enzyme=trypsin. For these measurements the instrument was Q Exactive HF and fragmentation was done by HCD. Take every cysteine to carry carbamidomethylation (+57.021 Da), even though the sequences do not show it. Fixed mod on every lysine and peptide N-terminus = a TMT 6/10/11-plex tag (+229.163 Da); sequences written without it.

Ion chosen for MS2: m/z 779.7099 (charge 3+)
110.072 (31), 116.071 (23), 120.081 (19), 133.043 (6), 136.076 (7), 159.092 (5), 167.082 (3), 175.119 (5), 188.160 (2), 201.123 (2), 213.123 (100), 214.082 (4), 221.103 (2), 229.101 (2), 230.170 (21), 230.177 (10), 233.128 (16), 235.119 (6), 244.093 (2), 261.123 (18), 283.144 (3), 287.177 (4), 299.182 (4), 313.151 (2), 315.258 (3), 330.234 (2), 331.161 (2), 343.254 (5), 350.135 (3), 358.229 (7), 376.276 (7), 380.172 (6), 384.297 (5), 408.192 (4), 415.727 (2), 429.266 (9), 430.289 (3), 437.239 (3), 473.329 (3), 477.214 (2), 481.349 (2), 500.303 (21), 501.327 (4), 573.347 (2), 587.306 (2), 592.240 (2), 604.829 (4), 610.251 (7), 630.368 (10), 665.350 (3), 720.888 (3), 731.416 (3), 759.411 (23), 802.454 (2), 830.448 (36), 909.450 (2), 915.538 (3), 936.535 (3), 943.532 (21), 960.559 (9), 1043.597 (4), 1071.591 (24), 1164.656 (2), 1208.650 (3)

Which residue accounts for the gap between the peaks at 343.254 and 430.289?
The gap equals 87.035 and corresponds to serine (S), which has a residue mass of 87.032.

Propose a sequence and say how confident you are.
ISAEEALQHPYFSDFCPP (99%)

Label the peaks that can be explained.
mz,ion
213.123,y2
830.448,b6
110.072,H immonium
1071.591,b8
116.071,y1
759.411,b5
230.170,tag ion
943.532,b7
120.081,F immonium
261.123,PY internal
233.128,PY-CO internal
630.368,b4
610.251,PYFSD internal
136.076,Y immonium
235.119,HP internal
133.043,C(cam) immonium
343.254,b1
1043.597,a8
501.327,b3
604.829,b9 2+
408.192,PYF internal
731.416,a5
915.538,a7
350.135,FSD internal
430.289,b2
315.258,a1
473.329,a3
1208.650,b9
802.454,a6
909.450,b14 2+
Probably mixed in: QAAPPIELDAVWEDIRER [z=3] - y1 175.119, b2 429.266, b3 500.303, y4 573.347, b7 936.535, b9 1164.656